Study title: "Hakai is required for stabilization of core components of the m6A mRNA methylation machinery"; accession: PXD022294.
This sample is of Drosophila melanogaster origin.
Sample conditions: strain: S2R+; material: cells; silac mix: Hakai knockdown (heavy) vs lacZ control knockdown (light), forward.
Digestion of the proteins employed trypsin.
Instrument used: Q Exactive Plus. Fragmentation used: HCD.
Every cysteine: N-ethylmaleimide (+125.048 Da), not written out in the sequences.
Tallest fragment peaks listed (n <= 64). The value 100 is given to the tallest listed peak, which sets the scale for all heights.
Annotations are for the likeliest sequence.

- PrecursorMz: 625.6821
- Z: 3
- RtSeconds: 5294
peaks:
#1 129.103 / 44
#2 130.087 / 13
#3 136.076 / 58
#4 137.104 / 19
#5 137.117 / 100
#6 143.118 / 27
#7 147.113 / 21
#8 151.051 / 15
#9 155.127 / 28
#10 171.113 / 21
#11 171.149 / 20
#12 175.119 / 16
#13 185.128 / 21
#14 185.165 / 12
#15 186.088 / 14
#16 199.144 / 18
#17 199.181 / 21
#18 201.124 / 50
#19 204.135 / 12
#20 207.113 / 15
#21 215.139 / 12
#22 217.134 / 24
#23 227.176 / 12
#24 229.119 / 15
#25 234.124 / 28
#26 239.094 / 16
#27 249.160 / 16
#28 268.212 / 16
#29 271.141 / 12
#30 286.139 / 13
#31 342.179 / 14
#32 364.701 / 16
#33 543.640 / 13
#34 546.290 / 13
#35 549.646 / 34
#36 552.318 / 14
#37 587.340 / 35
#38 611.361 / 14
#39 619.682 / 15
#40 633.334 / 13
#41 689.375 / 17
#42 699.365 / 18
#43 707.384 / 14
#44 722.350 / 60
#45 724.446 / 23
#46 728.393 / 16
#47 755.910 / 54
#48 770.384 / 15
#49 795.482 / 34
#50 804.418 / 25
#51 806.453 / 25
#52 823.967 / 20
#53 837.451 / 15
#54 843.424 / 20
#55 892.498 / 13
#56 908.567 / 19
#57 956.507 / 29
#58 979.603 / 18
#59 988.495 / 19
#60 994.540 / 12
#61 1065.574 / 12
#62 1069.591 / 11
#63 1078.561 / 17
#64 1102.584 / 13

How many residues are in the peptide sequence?
The peptide is 16 residues long.

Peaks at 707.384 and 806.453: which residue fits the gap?
Peak-to-peak difference 99.069; matches valine (V), residue mass 99.068.

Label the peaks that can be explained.
mz,ion
137.117,y1-H2O
155.127,y1
201.124,a2
229.119,b2
268.212,y2
364.701,y6²⁺
549.646,y14³⁺
587.340,y15³⁺
619.682,prec-H2O³⁺
689.375,b6-H2O
699.365,y12²⁺
707.384,b6
728.393,y6
755.910,y13²⁺
804.418,b14²⁺
806.453,b7
823.967,y14²⁺
843.424,y7
956.507,y8
1069.591,y9

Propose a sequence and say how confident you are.
DLK(+8.01)LDNVLLDHEGHIK(+8.01) [0.99]